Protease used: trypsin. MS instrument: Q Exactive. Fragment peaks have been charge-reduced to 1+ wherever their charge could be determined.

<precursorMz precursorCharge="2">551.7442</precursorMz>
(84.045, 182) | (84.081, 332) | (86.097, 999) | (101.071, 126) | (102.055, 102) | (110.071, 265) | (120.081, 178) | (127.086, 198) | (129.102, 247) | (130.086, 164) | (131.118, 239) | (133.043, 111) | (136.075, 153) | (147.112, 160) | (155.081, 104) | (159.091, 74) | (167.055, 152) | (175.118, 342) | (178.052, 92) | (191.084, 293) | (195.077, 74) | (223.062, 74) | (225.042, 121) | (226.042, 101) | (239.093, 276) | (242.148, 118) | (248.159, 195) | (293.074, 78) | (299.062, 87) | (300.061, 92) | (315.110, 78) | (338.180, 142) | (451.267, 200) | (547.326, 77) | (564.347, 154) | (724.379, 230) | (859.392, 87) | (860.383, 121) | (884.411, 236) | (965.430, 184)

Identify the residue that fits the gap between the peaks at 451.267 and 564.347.
The difference is 113.080, which corresponds to leucine or isoleucine (L/I), residue mass 113.084.

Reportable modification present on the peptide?
Yes. Modification(s): oxidation on M1, carbamidomethylation on C3 and carbamidomethylation on C4.

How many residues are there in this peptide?
Residue count: 8.

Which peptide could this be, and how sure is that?
M[+15.9949]AC[+57.0215]C[+57.0215]LLYR (99%)

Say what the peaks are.
175.118 (y1+), 338.180 (y2+), 451.267 (y3+), 564.347 (y4+), 724.379 (y5+), 884.411 (y6+), 547.326 (y4-NH3+), 155.081 (b2-CH4SO+), 315.110 (b3-CH4SO+), 191.084 (a2+), 86.097 (L/I immonium), 133.043 (C(cam) immonium), 136.075 (Y immonium)

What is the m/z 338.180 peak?
The signal at m/z 338.180 corresponds to y2+, namely the last 2 residues (YR), charge 1+.

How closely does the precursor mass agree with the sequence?
The calculated m/z equals 551.7457; accordingly, the error equals -2.8 ppm.

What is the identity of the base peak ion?
The peak at m/z 86.097 belongs to L/I immonium, i.e. the immonium ion of leucine or isoleucine.